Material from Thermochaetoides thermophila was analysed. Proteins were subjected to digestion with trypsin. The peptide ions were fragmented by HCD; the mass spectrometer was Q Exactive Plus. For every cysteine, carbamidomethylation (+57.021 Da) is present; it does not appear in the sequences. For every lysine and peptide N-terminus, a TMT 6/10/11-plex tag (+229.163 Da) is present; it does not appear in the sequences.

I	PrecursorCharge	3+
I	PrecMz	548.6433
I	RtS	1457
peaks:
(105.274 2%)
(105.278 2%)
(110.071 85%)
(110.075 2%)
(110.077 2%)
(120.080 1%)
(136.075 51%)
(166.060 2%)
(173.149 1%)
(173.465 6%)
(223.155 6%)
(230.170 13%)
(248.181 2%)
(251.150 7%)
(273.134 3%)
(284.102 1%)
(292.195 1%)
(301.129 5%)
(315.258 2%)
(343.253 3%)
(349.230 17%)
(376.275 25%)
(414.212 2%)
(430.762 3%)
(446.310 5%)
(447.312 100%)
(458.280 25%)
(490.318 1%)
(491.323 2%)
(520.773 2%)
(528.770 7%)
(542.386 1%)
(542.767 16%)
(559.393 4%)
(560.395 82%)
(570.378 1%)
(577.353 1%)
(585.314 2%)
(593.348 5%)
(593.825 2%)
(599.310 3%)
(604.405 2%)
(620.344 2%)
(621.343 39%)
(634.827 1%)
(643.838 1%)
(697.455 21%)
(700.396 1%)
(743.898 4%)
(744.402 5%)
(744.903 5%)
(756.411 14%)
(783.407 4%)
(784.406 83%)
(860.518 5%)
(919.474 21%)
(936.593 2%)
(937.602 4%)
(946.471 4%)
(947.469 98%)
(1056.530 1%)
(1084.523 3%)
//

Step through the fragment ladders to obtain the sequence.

Precursor m/z 548.6433 at 3+ works out to 1642.908 Da neutral mass.

y ladder as read from the C-terminus, with water plus a proton (19.018) as the base:
y1 376.275: +357.257 = K(+229.16)
y2 447.312: +71.037 = A
y3 560.395: +113.083 = L/I
y4 697.455: +137.060 = H
y5 860.518: +163.063 = Y
What is left from the last y ion to MH+: 783.40 = a stretch that the mass alone does not identify

The b-ion series, read from the N-terminus, with a start of 1.007 (one proton):
b1 343.253: +342.246 = L/I with the terminal +229.16
b2 458.280: +115.027 = D
b3 621.343: +163.063 = Y
b4 784.406: +163.063 = Y
b5 947.469: +163.063 = Y
b6 1084.523: +137.054 = H
From the end of the b ladder to the whole peptide (MH+, less water): 541.38 = a stretch that the mass alone does not identify

Spectrum assigned to LDYYYHLAK (calc. 1642.912 Da). Note that the steps do not separate L from I.

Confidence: near certain
Interpreted peaks: 447.312 (y2); 947.469 (b5); 110.071 (immonium H); 784.406 (b4); 560.395 (y3); 136.075 (immonium Y); 621.343 (b3); 376.275 (y1); 458.280 (b2); 919.474 (a5); 697.455 (y4); 349.230 (y4^2); 542.767 (b6^2); 756.411 (a4); 230.170 (intact tag); 251.150 (internal HL); 223.155 (internal HL-28); 860.518 (y5); 593.348 (a3); 301.129 (internal YH); 1084.523 (b6); 273.134 (internal YH-28); 599.310 (b7^2); 343.253 (b1); 430.762 (y5^2); 593.825 (y7^2); 585.314 (y7-17^2); 315.258 (a1); 414.212 (internal YHL); 634.827 (b8^2); 1056.530 (a6); 542.386 (y3-18)